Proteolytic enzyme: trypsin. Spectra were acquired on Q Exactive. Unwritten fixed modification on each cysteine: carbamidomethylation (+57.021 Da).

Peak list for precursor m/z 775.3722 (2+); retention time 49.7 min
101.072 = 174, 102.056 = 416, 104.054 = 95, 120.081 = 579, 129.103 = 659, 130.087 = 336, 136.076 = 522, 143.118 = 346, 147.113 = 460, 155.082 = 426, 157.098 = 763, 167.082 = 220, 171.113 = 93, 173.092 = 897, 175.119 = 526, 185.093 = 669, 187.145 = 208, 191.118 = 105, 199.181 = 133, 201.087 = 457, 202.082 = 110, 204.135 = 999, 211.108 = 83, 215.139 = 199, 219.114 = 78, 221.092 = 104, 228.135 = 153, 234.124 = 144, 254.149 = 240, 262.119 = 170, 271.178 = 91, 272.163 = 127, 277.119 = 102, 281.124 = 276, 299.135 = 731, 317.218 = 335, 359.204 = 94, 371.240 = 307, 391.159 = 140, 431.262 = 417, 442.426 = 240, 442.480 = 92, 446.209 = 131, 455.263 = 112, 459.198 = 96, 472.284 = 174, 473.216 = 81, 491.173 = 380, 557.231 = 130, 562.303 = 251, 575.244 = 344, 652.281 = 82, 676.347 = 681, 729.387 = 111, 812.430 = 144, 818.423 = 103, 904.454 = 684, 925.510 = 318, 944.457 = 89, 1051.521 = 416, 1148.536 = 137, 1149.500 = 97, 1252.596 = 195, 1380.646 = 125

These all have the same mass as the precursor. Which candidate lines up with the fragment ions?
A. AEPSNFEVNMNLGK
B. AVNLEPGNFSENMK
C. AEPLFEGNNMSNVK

Candidate A, AEPSNFEVNMNLGK. The counts of b and y ions that match are 10 for A, 2 for B and 3 for C.

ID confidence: secure, 99%
Explained peaks:
204.135  y2
173.092  a2
299.135  PSN internal
904.454  y8
676.347  y6
129.103  y1-H2O
120.081  imm. F
147.113  y1
201.087  b2
431.262  y4
102.056  imm. E
1051.521  y9
575.244  PSNFE internal
130.087  y1-NH3
317.218  y3
281.124  PSN-H2O internal
562.303  y5
1252.596  y11
391.159  NFE internal
1148.536  y10-NH3
104.054  imm. M
473.216  NMNL internal